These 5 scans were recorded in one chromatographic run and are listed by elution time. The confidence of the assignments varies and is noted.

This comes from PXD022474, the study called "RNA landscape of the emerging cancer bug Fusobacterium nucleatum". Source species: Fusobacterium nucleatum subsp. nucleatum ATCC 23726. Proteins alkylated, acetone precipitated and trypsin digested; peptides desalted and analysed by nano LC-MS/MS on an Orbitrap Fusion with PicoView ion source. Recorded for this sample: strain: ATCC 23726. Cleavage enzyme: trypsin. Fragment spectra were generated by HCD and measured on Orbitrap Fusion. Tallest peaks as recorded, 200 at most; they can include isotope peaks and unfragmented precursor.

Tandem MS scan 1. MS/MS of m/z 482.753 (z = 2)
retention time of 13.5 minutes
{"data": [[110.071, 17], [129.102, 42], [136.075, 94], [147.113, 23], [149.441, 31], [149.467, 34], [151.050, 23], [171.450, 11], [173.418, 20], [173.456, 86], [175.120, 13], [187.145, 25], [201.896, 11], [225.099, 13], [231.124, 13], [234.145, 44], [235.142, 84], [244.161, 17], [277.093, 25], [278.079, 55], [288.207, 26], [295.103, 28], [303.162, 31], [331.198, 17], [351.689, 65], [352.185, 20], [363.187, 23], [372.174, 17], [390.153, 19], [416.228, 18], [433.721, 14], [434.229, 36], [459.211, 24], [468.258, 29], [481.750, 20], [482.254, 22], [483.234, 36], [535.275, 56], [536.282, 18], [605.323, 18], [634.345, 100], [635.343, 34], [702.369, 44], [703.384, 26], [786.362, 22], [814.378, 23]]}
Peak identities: 147.113 [y1 +K] | 331.198 [y3 +SP] | 468.258 [y4 +H] | 303.162 [y5(2+) +H] | 702.369 [y6 +P] | 351.689 [y6(2+)] | 129.102 [y1-H2O] | 235.142 [a2] | 459.211 [internal PHHS] | 110.071 [imm(H)] | 136.075 [imm(Y)]
ID: VYPHHSPK [high, 95%]
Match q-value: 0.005 | Stretches of unproven order: V1-Y2, S6-P7

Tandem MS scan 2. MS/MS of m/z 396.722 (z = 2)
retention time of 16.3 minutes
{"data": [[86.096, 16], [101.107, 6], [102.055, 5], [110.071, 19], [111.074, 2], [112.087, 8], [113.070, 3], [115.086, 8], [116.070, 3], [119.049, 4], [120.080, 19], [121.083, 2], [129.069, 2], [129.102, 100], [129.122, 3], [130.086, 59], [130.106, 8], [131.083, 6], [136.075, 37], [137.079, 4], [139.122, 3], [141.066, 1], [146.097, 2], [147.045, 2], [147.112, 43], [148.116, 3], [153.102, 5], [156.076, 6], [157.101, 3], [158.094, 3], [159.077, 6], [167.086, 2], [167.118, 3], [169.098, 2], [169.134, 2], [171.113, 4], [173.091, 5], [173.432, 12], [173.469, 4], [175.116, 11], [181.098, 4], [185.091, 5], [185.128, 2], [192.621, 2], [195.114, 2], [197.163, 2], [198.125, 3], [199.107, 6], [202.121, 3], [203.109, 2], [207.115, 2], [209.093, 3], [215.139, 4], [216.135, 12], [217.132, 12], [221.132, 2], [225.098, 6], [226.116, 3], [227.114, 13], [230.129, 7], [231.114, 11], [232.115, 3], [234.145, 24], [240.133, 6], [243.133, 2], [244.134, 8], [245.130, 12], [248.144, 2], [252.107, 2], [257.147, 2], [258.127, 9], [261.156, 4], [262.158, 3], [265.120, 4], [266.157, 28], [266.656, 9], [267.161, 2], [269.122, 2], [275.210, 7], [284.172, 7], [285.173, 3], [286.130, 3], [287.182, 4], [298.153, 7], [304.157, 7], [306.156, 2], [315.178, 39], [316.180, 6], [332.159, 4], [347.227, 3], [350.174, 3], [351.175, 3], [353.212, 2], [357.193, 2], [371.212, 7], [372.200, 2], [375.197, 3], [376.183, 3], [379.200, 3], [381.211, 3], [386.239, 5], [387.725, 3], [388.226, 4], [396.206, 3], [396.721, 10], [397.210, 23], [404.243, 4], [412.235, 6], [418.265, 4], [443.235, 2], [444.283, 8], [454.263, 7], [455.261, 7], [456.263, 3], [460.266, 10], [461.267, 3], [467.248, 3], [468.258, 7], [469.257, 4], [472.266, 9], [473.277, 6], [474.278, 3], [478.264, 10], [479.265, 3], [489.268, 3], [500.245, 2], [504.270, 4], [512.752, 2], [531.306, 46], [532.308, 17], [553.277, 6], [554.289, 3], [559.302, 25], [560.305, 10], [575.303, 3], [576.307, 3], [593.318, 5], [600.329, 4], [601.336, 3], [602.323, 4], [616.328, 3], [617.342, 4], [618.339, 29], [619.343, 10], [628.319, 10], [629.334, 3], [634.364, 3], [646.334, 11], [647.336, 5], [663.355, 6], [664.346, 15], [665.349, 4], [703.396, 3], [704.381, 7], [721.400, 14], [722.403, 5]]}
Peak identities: none
ID: no peptide assigned

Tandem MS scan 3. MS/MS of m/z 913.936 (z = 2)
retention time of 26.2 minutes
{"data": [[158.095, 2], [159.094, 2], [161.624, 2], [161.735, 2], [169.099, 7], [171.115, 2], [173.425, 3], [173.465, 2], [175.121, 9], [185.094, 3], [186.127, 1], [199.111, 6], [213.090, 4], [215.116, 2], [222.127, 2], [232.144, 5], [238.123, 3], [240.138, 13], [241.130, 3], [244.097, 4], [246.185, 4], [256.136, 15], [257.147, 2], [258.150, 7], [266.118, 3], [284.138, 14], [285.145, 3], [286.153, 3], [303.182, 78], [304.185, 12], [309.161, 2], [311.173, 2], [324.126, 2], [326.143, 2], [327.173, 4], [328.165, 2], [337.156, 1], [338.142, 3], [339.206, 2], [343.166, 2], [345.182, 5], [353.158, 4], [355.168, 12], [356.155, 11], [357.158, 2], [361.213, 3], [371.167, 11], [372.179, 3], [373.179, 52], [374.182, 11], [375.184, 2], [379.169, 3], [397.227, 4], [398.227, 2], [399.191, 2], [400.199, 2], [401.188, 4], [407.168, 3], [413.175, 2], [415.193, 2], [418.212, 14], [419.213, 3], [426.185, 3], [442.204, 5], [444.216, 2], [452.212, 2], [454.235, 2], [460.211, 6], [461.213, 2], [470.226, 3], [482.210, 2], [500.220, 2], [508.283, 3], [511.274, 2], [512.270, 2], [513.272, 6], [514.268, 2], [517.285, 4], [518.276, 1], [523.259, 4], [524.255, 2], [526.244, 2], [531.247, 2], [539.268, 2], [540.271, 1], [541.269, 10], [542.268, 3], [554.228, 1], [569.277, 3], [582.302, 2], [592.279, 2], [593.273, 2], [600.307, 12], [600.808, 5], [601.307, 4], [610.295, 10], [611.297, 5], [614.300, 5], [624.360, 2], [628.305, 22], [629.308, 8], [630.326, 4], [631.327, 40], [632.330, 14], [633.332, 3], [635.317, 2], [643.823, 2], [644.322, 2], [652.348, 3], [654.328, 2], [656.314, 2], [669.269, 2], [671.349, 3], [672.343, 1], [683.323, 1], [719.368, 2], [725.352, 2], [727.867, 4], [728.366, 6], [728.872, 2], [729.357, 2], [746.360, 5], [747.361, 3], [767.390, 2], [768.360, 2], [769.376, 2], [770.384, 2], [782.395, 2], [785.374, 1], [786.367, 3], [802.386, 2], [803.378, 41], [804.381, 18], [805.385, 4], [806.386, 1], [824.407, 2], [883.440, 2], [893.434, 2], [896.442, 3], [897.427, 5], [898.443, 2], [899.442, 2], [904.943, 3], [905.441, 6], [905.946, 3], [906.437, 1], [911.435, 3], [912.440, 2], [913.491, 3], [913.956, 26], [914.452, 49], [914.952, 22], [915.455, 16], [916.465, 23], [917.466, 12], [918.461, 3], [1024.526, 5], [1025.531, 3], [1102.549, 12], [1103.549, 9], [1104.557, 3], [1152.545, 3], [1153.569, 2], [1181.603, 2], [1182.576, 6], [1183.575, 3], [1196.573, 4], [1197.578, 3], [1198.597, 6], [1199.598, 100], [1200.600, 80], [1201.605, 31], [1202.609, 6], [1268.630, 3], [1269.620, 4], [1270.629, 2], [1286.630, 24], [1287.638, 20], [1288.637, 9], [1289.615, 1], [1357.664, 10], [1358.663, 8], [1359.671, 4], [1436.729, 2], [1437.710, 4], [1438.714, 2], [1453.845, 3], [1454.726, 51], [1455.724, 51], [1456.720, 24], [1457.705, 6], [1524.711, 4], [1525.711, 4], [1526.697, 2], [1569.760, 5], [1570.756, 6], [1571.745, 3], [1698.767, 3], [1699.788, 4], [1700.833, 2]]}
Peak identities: none
ID: none found

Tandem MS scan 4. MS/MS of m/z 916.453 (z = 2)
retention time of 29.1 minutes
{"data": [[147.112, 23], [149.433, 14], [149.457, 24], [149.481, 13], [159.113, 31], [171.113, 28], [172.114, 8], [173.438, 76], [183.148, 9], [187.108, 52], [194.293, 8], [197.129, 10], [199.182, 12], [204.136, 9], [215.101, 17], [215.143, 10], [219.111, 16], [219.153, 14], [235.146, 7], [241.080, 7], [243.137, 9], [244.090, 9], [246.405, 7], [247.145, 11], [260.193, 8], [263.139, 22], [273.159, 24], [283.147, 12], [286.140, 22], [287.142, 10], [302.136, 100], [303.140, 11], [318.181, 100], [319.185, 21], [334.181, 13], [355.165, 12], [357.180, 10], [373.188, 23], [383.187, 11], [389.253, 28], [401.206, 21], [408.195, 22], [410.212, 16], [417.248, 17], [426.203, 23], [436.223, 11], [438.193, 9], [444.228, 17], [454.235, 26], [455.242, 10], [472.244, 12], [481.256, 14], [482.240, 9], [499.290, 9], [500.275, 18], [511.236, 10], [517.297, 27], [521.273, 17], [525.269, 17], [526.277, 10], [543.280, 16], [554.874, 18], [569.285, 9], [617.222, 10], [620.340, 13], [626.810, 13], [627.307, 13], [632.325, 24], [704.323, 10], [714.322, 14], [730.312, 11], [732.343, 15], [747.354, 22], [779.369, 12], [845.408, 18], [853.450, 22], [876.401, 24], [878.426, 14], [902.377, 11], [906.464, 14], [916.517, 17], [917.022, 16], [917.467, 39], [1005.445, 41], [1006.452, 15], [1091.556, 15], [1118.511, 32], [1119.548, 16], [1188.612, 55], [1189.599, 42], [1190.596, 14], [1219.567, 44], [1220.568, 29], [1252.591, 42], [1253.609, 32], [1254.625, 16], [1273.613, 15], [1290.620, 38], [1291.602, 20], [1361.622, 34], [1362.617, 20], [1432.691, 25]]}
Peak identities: 147.112 [y1 +K] | 204.136 [y2 +G] | 408.195 [y4 +GM[Oxidation]] | 521.273 [y5 +I] | 1252.591 [y12] | 626.810 [y12(2+)] | 171.113 [b2 +VA] | 318.181 [b3 +F] | 417.248 [b4 +V] | 187.108 [y2-NH3] | 620.340 [y6-CH4SO] | 906.464 [y9-CH4SO] | 845.408 [b8-NH3] | 389.253 [a4] | 172.114 [b2 M+1] | 319.185 [b3 M+1] | 627.307 [y12(2+) M+1]
ID: VAFVYPGQGTQYIGM[Oxidation]GK [moderate, 65%]; alternatively something else [very low, 35%]
Probably mixed in: SVDVAAATLEEDDQELK (2+, m/z 916.94): 302.136 [b3] | 401.206 [b4] | 517.297 [y4] | 543.280 [b6] | 632.325 [y5] | 747.354 [y6] | 1219.567 [y10]

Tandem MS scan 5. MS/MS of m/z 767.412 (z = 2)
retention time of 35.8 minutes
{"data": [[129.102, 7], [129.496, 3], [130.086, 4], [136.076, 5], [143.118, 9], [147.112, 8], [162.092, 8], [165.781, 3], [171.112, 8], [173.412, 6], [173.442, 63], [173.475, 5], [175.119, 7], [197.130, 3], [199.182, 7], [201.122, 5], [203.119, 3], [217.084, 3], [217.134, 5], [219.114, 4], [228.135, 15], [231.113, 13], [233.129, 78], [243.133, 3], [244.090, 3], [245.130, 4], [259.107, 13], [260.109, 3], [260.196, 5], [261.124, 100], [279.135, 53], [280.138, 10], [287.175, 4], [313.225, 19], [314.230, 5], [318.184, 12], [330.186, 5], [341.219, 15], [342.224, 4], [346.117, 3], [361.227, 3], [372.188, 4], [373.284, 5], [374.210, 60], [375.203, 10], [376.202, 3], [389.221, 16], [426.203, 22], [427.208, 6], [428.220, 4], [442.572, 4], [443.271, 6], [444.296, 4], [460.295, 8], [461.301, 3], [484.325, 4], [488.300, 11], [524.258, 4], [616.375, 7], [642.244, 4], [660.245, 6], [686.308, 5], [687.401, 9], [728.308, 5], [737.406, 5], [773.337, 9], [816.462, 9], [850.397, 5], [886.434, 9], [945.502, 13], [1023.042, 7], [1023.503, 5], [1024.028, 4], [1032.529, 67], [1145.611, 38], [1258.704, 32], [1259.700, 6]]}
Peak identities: none
ID: unidentified